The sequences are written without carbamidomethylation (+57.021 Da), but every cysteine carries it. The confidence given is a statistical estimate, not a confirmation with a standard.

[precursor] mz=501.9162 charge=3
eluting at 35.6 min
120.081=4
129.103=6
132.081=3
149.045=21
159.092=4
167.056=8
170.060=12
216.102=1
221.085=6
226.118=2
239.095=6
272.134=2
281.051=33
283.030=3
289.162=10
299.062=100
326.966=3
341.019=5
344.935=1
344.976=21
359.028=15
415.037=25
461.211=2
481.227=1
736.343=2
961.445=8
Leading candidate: WEVKPQFQGDNR
P(correct): 0.90
PTMs: none | Calculated mass: 1502.7266 Da | Mass error: +0.1 ppm | Backbone bonds with an ion: 4 of 11 | From protein: MTOR-associated protein MEAK7 (MEAK7, Q6P9B6) | Location: 312-323 | Taxon: Homo sapiens | Precursor neutral mass: 1502.727 Da | Residues the ladder does not order: W1-K4, P5-Q6, F7-Q8, G9-D10, N11-R12
Annotation: immonium F 120.081, immonium W 159.092, y2-NH3 272.134, y2 289.162, y4 461.211, y8++ 481.227, y6 736.343, y8 961.445

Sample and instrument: The sample material stems from Homo sapiens. The experiment used HCD for fragmentation.